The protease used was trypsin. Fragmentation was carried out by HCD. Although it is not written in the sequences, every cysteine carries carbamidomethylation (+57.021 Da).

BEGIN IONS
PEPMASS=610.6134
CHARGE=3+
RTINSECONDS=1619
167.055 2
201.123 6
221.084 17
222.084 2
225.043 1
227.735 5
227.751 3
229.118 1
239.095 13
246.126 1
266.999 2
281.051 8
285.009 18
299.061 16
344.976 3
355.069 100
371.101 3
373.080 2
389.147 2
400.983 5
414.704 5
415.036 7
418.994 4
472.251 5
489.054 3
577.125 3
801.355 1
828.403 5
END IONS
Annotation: 472.25 is y(4), 828.40 is y(7), 414.70 is y(7) 2+, 229.12 is b(2), 389.15 is b(3), 801.36 is b(7), 201.12 is a(2)
Top hit: DICIGNQSNPCVPNNK
Conf.: high
PTMs: only the fixed ones
Monoisotopic mass: 1828.8196 Da
Precursor error: -0.7 ppm
Matched intensity: 10%
Bonds covered: 5 of 15
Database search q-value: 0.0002
Order taken from the database: D1-I2, I4-Q7, S8-N9, P10-V12, P13-K16